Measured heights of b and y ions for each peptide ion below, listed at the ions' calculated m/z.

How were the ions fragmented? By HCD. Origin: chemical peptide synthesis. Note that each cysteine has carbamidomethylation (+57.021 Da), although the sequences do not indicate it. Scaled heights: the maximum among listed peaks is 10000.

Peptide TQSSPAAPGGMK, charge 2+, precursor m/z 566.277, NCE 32
902.440   10000 "y10+"
815.408   3093 "y9+"
728.376   8257 "y8+"
631.323   880 "y7+"
560.286   1737 "y6+"
489.249   9512 "y5+"
404.178   345 "b4+"
392.196   200 "y4+"
364.692   1479 "y8++"
335.175   345 "y3+"
317.146   1519 "b3+"
230.114   9551 "b2+"
147.113   1261 "y1+"

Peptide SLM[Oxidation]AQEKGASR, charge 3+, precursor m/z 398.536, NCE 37
846.443   1328 "y8+"
775.406   2449 "y7+"
647.347   5127 "y6+"
518.305   4580 "y5+"
497.243   608 "y9++"
423.725   2170 "y8++"
390.210   10000 "y4+"
388.206   435 "y7++"
333.188   812 "y3+"
262.151   1178 "y2+"
259.656   479 "y5++"
201.123   2346 "b2+"
175.119   4978 "y1+"

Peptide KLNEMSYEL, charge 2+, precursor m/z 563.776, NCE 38
995.450   300 "b8+"
866.408   1364 "b7+"
703.344   2522 "b6+"
616.312   1006 "b5+"
485.272   1658 "b4+"
356.229   849 "b3+"
242.186   606 "b2+"
132.102   10000 "y1+"

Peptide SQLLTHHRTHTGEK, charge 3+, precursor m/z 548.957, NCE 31
965.491   356 "y8+"
828.432   258 "y7+"
779.416   234 "y13++"
749.879   726 "b13++"
715.387   10000 "y12++"
685.358   213 "b12++"
680.373   79 "b6+"
672.331   263 "y6+"
658.845   5132 "y11++"
602.302   2886 "y10++"
571.283   149 "y5+"
551.779   1375 "y9++"
483.249   808 "y8++"
434.225   398 "y4+"
414.720   264 "y7++"
336.669   60 "y6++"
333.177   283 "y3+"
329.182   994 "b3+"
216.098   4861 "b2+"
147.113   717 "y1+"

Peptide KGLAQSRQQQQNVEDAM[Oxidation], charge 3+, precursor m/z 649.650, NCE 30
1125.612   131 "b10+"
997.554   195 "b9+"
891.448   9536 "b16++"
855.930   9912 "b15++"
798.416   5366 "b14++"
733.895   5332 "b13++"
694.271   141 "y6+"
684.361   3330 "b12++"
627.339   1315 "b11++"
580.228   117 "y5+"
563.310   676 "b10++"
499.281   422 "b9++"
498.303   103 "b5+"
481.160   445 "y4+"
371.222   88 "b7++"
370.245   170 "b4+"
352.117   1241 "y3+"
237.090   3289 "y2+"
186.124   163 "b2+"
166.053   10000 "y1+"

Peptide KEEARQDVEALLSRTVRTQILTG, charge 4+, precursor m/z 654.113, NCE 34
1178.651   207 "y21++"
1000.560   226 "y18++"
988.579   192 "y9+"
936.531   296 "y17++"
879.018   1011 "y16++"
829.117   10000 "y22+++"
813.122   292 "b21+++"
786.103   3892 "y21+++"
775.428   293 "b20+++"
764.962   1418 "y14++"
743.089   2103 "y20+++"
729.444   273 "y13++"
719.410   192 "y19+++"
672.902   374 "y12++"
661.364   148 "b17+++"
616.359   204 "y11++"
543.265   190 "b9++"
478.743   140 "b8++"
429.209   755 "b7++"
258.145   154 "b2+"
177.087   835 "y2+"

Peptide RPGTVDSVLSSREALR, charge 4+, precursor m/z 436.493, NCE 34
812.426   455 "b8+"
745.402   563 "y14++"
713.358   2119 "b7+"
666.367   513 "y12++"
626.326   1774 "b6+"
616.833   4302 "y11++"
559.320   4226 "y10++"
515.804   2177 "y9++"
511.299   1475 "b5+"
488.283   1301 "y4+"
478.263   248 "y13+++"
466.270   10000 "y8++"
412.230   3542 "b4+"
409.728   3647 "y7++"
366.212   317 "y6++"
359.240   572 "y3+"
311.183   488 "b3+"
311.182   488 "y8+++"
288.203   554 "y2+"
254.161   1143 "b2+"
175.119   5586 "y1+"

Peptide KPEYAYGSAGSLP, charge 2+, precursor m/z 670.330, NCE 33
1224.589   1360 "b12+"
1211.558   324 "y12+"
1111.505   3196 "b11+"
1024.473   1044 "b10+"
967.452   799 "b9+"
896.415   1464 "b8+"
809.383   709 "b7+"
752.361   984 "b6+"
589.298   1098 "b5+"
556.256   349 "b11++"
518.261   508 "b4+"
512.740   242 "b10++"
484.230   219 "b9++"
448.711   325 "b8++"
355.198   263 "b3+"
229.155   1355 "y2+"
226.155   379 "b2+"
116.071   10000 "y1+"

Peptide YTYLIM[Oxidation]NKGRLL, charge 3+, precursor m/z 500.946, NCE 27
1073.650   72 "y9+"
960.566   247 "y8+"
847.482   443 "y7+"
700.446   392 "y6+"
669.384   4436 "y11++"
618.860   10000 "y10++"
586.404   138 "y5+"
541.266   50 "b4+"
537.329   2869 "y9++"
480.787   2229 "y8++"
458.309   577 "y4+"
428.182   111 "b3+"
424.245   621 "y7++"
401.287   56 "y3+"
350.727   71 "y6++"
265.118   1990 "b2+"
245.186   46 "y2+"
132.102   69 "y1+"